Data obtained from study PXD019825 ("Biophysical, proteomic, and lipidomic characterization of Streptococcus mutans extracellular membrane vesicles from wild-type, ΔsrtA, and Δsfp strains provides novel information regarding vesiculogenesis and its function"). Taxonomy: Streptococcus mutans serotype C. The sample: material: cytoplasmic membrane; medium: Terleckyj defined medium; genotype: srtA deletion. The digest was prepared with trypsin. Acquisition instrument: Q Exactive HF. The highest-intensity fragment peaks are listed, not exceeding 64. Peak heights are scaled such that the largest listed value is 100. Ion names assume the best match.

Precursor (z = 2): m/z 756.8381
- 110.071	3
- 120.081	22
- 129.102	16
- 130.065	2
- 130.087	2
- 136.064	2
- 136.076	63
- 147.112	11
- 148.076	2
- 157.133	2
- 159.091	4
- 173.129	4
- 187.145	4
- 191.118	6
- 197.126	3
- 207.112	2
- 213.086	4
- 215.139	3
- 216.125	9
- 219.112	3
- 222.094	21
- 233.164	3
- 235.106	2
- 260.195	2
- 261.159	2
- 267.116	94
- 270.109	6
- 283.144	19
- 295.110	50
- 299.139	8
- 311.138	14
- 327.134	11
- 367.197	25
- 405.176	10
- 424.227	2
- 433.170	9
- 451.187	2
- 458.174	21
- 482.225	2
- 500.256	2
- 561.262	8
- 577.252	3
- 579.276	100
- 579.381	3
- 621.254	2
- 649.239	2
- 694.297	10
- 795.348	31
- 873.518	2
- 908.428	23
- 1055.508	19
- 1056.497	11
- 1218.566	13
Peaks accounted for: 120.081 (imm. F), 129.102 (y1-H2O+), 130.087 (y1-NH3+), 136.076 (imm. Y), 147.112 (y1+), 187.145 (int. IT-CO), 197.126 (int. IT-H2O), 213.086 (int. DP), 215.139 (int. IT), 233.164 (int. FI-CO), 261.159 (int. FI), 267.116 (a2+), 270.109 (int. PDG), 283.144 (int. YF-CO), 295.110 (b2+), 299.139 (int. YY-CO), 311.138 (int. YF), 327.134 (int. YY), 367.197 (y3+), 433.170 (int. PDGY), 458.174 (b3+), 482.225 (y4+), 561.262 (y5-H2O+), 579.276 (y5+), 694.297 (y6+), 795.348 (y7+), 908.428 (y8+), 1055.508 (y9+), 1218.566 (y10+)
Possible identities:
#1 MYYFITDPDGYK (confident, 99%)
Calculated mass: 1511.6643 Da
Intensity explained: 85%
Protein's organism: Streptococcus mutans
Order not fixed by the main ion series: M1-Y2, G10-Y11